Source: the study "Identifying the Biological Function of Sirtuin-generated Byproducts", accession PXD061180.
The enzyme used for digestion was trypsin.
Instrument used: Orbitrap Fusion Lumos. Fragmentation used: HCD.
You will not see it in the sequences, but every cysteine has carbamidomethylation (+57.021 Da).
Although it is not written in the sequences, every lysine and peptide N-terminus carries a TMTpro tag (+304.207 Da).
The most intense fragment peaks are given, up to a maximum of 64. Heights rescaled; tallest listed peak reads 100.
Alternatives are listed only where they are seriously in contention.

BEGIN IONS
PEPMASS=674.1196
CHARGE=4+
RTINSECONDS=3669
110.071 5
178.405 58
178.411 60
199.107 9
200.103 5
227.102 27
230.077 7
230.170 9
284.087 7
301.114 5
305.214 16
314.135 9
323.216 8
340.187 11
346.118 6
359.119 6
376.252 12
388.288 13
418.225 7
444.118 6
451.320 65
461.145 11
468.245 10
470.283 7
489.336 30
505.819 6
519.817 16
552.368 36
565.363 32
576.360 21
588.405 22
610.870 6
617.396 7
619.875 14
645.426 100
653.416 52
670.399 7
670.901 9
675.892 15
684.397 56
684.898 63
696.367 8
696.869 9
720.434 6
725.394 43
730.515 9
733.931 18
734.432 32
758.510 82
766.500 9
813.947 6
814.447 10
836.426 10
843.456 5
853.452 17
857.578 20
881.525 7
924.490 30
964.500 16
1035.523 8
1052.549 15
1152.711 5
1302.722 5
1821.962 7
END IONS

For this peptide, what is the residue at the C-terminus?
Lysine (K)

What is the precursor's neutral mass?
Subtract 1.00728 from the m/z and multiply the result by 4: 2692.449 Da.

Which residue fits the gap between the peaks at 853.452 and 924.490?
Gap 71.038: alanine (A), residue mass 71.037.

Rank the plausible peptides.
ALVGLVNDESPEIQAQCNK, near certain

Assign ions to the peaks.
199.107 PE-CO internal, 200.103 QA internal, 227.102 PE internal, 230.077 ND internal, 305.214 whole tag, 314.135 ESP internal, 340.187 PEI internal, 359.119 NDE internal, 376.252 b1, 451.320 y1, 468.245 PEIQ internal, 489.336 b2, 565.363 y2, 588.405 b3, 645.426 b4, 696.367 y9^2+, 696.869 y9^2+ M+1, 725.394 y3, 730.515 a5, 758.510 b5, 836.426 y4-NH3, 853.452 y4, 857.578 b6, 924.490 y5, 1035.523 y6-NH3, 1052.549 y6, 1302.722 b10